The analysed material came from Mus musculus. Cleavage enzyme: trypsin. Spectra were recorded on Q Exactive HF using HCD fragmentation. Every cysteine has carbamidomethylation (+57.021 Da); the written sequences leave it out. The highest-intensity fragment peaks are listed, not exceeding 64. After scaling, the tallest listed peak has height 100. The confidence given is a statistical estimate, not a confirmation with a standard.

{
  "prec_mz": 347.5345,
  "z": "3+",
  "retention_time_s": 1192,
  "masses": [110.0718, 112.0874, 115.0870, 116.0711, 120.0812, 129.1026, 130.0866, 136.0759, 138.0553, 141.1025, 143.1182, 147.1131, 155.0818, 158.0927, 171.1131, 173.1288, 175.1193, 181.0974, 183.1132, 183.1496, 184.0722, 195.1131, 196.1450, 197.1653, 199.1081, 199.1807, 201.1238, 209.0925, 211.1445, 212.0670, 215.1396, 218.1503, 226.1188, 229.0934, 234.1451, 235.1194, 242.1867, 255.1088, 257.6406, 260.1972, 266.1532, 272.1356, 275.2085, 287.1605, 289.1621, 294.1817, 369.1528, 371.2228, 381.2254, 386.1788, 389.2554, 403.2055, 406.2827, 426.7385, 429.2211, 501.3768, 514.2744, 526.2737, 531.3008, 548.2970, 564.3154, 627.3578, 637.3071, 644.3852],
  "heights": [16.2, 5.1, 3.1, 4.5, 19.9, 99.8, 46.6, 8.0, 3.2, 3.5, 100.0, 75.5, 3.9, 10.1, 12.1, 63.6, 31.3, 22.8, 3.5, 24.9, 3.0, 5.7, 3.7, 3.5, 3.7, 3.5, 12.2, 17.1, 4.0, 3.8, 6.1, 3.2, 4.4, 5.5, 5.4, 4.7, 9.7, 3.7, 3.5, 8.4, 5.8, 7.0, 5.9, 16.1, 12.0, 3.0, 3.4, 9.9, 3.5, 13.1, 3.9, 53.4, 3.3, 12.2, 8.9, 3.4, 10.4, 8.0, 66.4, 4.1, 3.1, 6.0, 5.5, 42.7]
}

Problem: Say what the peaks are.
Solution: 112.0874 is immonium R-17 | 143.1182 is a2 | 158.0927 is y1-17 | 171.1131 is b2 | 175.1193 is y1 | 183.1496 is int(PL-28) | 211.1445 is int(PL) | 229.0934 is int(NN) | 242.1867 is int(LK) | 257.6406 is y4-17^2 | 266.1532 is y4^2 | 272.1356 is y2-17 | 289.1621 is y2 | 371.2228 is y6^2 | 386.1788 is y3-17 | 403.2055 is y3 | 426.7385 is y7-18^2 | 514.2744 is y4-17 | 531.3008 is y4 | 627.3578 is y5-17 | 644.3852 is y5

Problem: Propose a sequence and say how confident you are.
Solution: GLEPLKNNR - almost certain